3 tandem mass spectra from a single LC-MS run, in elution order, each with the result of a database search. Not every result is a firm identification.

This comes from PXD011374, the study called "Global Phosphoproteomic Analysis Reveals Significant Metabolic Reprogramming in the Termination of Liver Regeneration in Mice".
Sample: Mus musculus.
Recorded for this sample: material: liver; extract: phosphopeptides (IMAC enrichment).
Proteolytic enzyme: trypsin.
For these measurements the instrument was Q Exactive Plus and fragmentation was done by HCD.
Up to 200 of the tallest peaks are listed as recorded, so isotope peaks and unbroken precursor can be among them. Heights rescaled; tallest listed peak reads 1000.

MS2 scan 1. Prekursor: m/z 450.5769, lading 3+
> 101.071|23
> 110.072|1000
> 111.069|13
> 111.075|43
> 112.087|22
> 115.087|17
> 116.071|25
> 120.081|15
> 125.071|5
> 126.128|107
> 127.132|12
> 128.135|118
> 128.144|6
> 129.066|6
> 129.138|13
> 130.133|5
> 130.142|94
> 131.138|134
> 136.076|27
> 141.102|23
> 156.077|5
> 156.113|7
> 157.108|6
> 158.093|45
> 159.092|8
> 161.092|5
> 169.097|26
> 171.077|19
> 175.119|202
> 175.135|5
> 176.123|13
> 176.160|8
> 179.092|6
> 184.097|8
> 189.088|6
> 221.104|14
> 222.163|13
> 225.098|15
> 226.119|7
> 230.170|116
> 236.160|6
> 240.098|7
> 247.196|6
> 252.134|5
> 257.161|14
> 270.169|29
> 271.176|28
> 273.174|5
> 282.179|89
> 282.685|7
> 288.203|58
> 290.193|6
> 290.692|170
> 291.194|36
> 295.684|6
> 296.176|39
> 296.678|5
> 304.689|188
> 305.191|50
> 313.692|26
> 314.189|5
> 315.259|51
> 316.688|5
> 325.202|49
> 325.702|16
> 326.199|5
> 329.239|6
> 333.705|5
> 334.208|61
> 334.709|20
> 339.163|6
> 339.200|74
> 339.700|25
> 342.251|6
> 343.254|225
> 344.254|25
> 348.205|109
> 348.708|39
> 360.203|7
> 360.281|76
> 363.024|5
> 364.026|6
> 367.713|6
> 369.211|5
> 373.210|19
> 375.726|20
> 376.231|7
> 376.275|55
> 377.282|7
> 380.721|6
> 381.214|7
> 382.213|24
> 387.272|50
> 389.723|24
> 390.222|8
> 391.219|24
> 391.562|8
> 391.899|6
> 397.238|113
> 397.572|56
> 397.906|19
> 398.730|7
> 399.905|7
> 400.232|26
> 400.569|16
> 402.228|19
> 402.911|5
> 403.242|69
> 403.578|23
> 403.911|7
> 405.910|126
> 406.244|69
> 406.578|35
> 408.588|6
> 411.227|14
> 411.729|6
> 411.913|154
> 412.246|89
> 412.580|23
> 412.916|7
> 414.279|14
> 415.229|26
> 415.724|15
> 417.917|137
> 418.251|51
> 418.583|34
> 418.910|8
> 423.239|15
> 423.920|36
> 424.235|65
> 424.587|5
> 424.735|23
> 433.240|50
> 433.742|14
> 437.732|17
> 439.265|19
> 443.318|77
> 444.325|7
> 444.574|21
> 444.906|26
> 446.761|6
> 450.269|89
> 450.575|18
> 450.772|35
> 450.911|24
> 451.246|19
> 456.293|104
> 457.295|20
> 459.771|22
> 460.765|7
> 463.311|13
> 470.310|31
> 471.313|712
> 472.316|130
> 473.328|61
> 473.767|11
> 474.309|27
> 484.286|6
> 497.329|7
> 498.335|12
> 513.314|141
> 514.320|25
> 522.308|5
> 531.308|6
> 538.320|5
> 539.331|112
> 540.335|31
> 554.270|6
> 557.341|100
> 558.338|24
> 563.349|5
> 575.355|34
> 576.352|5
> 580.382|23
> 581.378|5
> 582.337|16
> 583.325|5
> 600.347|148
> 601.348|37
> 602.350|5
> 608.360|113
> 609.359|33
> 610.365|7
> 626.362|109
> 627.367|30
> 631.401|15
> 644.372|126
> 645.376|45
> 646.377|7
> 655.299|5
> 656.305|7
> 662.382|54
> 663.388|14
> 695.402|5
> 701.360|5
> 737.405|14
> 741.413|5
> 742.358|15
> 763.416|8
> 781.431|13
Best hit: [TMT6plex]-LQHS[Phospho]TSVLR
Estimated confidence: tentative, 45%
Also possible: [TMT6plex]-LQHSTS[Phospho]VLR (speculative, 30%); [TMT6plex]-LQHST[Phospho]SVLR (speculative, 25%)
Peak labels, taking the likeliest candidate: 175.12 (y1+), 288.20 (y2+), 387.27 (y3+), 474.31 (y4+), 575.36 (y5+), 742.36 (y6+), 343.25 (b1+), 471.31 (b2+), 304.69 (b3++), 157.11 (y1-H2O+), 158.09 (y1-NH3+), 271.18 (y2-NH3+), 456.29 (y4-H2O+), 557.34 (y5-H2O+), 644.37 (y6-H3PO4+), 781.43 (y7-H3PO4+), 391.22 (y7-H3PO4++), 295.68 (b3-H2O++), 296.18 (b3-NH3++), 339.20 (b4-H3PO4++), 389.72 (b5-H3PO4++), 433.24 (b6-H3PO4++), 315.26 (a1+), 443.32 (a2+), 580.38 (a3+), 417.92 (precursor-H3PO4+++), 444.57 (precursor-H2O+++), 444.91 (precursor-NH3+++), 450.58 (precursor+++), 161.09 (TS-CO internal), 171.08 (TS-H2O internal), 189.09 (TS internal), 101.07 (Imm-Q), 110.07 (Imm-H), 112.09 (Imm-R-NH3), 230.17 (whole tag), 126.13 (reporter ion), 127.13 (reporter ion), 128.14 (reporter ion), 129.14 (reporter ion), 130.13 (reporter ion), 130.14 (reporter ion), 131.14 (reporter ion), 111.08 (Imm-H 13C), 176.12 (y1+ 13C), 296.68 (b3-NH3++ 13C), 305.19 (b3++ 13C), 339.70 (b4-H3PO4++ 13C), 344.25 (b1+ 13C), 390.22 (b5-H3PO4++ 13C), 418.25 (precursor-H3PO4+++ 13C), 418.58 (precursor-H3PO4+++ 13C2), 433.74 (b6-H3PO4++ 13C), 444.33 (a2+ 13C), 450.91 (precursor+++ 13C), 451.25 (precursor+++ 13C2), 457.30 (y4-H2O+ 13C), 472.32 (b2+ 13C), 576.35 (y5+ 13C), 645.38 (y6-H3PO4+ 13C), 646.38 (y6-H3PO4+ 13C2)

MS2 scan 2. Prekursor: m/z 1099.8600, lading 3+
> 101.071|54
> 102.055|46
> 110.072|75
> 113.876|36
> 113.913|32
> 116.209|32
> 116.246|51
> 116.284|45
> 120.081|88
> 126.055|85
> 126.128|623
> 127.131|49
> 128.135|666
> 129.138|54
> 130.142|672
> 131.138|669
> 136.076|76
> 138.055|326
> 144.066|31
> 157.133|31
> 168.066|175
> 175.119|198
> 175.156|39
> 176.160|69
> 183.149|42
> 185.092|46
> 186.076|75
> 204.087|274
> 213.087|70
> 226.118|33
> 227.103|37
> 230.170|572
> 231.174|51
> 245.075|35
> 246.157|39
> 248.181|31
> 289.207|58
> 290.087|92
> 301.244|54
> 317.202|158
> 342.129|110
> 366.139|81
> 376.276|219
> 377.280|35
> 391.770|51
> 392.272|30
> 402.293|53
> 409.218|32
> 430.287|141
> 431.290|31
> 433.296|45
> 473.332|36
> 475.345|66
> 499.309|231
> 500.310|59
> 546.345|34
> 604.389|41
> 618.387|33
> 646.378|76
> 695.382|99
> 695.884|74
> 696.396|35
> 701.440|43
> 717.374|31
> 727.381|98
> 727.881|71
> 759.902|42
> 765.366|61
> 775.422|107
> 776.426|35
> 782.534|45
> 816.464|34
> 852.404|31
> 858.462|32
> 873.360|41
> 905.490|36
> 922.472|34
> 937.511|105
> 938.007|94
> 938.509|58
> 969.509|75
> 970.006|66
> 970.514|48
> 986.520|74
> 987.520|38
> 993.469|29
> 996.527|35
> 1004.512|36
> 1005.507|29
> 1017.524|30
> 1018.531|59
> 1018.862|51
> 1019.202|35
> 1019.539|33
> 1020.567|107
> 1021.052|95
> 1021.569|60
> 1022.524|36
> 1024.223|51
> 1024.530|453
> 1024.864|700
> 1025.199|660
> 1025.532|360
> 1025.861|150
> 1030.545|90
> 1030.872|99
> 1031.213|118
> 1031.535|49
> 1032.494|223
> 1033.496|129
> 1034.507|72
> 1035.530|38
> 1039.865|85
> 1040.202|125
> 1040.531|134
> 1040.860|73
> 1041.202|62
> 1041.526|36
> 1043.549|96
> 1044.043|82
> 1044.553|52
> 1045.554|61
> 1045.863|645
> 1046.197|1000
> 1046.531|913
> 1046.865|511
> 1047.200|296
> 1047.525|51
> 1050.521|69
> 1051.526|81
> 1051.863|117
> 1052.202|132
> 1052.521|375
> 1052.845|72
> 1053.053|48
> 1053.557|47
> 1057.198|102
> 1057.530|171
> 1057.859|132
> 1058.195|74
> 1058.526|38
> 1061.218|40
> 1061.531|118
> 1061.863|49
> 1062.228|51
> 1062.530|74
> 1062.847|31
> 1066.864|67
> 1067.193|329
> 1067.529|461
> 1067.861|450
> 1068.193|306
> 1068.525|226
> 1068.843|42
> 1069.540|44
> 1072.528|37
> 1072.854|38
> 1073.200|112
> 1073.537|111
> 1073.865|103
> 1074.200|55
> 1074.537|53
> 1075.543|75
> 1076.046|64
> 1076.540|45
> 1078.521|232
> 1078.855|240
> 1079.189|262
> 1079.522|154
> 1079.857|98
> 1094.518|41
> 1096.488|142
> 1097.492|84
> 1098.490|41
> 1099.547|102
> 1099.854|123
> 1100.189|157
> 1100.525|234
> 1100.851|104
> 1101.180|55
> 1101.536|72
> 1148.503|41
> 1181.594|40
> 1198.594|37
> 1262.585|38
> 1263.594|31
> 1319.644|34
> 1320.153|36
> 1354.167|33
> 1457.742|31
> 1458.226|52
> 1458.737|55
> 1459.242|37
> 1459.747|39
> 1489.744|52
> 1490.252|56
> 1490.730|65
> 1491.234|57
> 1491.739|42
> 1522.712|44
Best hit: [TMT6plex]-SLS[Phospho]FEM[Oxidation]QPDELLEK[TMT6plex]PM[Oxidation]SPMQYAR
Estimated confidence: fair, 75%
Also possible: [TMT6plex]-SLS[Phospho]FEM[Oxidation]QPDELLEK[TMT6plex]PMSPM[Oxidation]QYAR (speculative, 20%)
Peak labels, taking the likeliest candidate: 175.12 (y1+), 246.16 (y2+), 409.22 (y3+), 765.37 (y6+), 852.40 (y7+), 1096.49 (y9+), 727.38 (y10++), 969.51 (y14++), 1075.54 (y16++), 317.20 (b1+), 430.29 (b2+), 1148.50 (b7+), 1032.49 (y9-CH4SO+), 695.38 (y10-CH4SO++), 937.51 (y14-CH4SO++), 1043.55 (y16-CH4SO++), 499.31 (b3-H3PO4+), 646.38 (b4-H3PO4+), 775.42 (b5-H3PO4+), 1050.52 (b7-H3PO4+), 1262.59 (b9-H3PO4+), 289.21 (a1+), 402.29 (a2+), 1067.19 (precursor-H3PO4+++), 342.13 (PDE internal), 101.07 (Imm-Q), 102.06 (Imm-E), 120.08 (Imm-F), 136.08 (Imm-Y), 230.17 (whole tag), 126.13 (reporter ion), 127.13 (reporter ion), 128.14 (reporter ion), 129.14 (reporter ion), 130.14 (reporter ion), 131.14 (reporter ion), 231.17 (whole tag 13C), 431.29 (b2+ 13C), 500.31 (b3-H3PO4+ 13C), 695.88 (y10-CH4SO++ 13C), 727.88 (y10++ 13C), 776.43 (b5-H3PO4+ 13C), 938.01 (y14-CH4SO++ 13C), 938.51 (y14-CH4SO++ 13C2), 970.01 (y14++ 13C), 970.51 (y14++ 13C2), 1033.50 (y9-CH4SO+ 13C), 1034.51 (y9-CH4SO+ 13C2), 1044.04 (y16-CH4SO++ 13C), 1044.55 (y16-CH4SO++ 13C2), 1051.53 (b7-H3PO4+ 13C), 1067.53 (precursor-H3PO4+++ 13C), 1067.86 (precursor-H3PO4+++ 13C2), 1068.19 (precursor-H3PO4+++ 13C3), 1076.05 (y16++ 13C), 1076.54 (y16++ 13C2), 1097.49 (y9+ 13C), 1098.49 (y9+ 13C2), 1263.59 (b9-H3PO4+ 13C)

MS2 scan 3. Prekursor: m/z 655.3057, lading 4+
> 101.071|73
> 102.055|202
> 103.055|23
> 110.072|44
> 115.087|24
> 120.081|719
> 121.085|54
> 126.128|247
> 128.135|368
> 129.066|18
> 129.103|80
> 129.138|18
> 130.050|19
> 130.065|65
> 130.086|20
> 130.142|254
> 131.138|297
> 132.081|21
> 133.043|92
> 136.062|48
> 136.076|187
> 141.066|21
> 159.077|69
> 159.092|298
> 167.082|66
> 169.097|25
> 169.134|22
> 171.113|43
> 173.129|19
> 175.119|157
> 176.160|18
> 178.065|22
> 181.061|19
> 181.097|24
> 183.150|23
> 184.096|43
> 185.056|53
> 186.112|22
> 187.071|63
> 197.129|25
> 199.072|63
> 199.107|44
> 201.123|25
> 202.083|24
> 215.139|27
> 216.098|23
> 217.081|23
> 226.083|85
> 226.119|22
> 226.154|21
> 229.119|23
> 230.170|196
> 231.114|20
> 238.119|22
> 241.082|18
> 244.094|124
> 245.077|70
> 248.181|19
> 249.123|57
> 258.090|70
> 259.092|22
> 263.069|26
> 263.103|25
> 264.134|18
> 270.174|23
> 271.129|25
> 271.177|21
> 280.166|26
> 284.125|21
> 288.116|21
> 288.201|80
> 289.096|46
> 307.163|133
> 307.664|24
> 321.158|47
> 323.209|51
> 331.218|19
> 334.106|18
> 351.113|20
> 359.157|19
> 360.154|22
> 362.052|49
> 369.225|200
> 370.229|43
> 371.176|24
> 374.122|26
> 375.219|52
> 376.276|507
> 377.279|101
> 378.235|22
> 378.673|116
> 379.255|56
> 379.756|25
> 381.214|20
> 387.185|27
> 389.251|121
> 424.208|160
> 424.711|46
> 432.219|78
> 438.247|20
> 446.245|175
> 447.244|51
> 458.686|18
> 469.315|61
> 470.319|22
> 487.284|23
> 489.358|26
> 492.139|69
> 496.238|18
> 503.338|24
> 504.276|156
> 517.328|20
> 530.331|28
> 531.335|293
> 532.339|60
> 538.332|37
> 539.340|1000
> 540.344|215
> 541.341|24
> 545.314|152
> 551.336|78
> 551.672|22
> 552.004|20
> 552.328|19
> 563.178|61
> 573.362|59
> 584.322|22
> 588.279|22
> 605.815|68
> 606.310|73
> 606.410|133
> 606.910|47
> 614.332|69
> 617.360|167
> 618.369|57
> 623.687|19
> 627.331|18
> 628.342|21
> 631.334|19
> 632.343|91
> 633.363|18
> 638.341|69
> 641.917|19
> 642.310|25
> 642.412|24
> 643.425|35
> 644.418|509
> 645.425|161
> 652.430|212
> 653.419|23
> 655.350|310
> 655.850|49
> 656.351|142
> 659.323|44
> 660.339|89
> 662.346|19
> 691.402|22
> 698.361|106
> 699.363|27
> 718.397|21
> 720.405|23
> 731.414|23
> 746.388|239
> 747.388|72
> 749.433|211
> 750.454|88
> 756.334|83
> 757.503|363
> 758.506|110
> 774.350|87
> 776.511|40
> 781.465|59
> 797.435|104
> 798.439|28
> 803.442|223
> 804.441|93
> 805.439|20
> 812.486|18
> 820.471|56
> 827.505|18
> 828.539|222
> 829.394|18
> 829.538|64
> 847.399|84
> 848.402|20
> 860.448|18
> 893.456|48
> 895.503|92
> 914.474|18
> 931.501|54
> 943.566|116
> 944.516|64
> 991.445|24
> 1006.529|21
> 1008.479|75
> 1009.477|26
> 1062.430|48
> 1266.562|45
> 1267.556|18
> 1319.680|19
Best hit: [TMT6plex]-TDVSNFDEEFTGEAPTLS[Phospho]PPR
Estimated confidence: good, 95%
Monoisotopic mass: 2617.1788 Da; Share of listed intensity explained: 30%; Cleavages seen: 11 of 20
Peak labels: 175.12 (y1+), 369.23 (y3+), 847.40 (y7+), 424.21 (y7++), 331.22 (b1+), 446.25 (b2+), 545.31 (b3+), 632.34 (b4+), 746.39 (b5+), 893.46 (b6+), 1008.48 (b7+), 1266.56 (b9+), 438.25 (y4-H3PO4+), 551.34 (y5-H3PO4+), 749.43 (y7-H3PO4+), 829.39 (y7-H2O+), 375.22 (y7-H3PO4++), 820.47 (y8-H3PO4+), 1006.53 (y10-H3PO4+), 614.33 (b4-H2O+), 991.45 (b7-NH3+), 718.40 (a5+), 359.16 (TGEA internal), 374.12 (DEE internal), 102.06 (Imm-E), 120.08 (Imm-F), 230.17 (whole tag), 126.13 (reporter ion), 128.14 (reporter ion), 129.14 (reporter ion), 130.14 (reporter ion), 131.14 (reporter ion), 121.09 (Imm-F 13C), 370.23 (y3+ 13C), 424.71 (y7++ 13C), 447.24 (b2+ 13C), 747.39 (b5+ 13C), 848.40 (y7+ 13C), 1009.48 (b7+ 13C), 1267.56 (b9+ 13C)
Probable co-eluting peptide: [TMT6plex]-TTVLLADM[Oxidation]NDFGTVNEIYK[TMT6plex], charge 4, m/z 655.35; its peaks: 376.28 (y1+), 531.34 (b3+), 539.34 (y2+), 644.42 (b4+), 757.50 (b5+), 781.47 (y4+), 828.54 (b6+), 895.50 (y5+), 943.57 (b7+)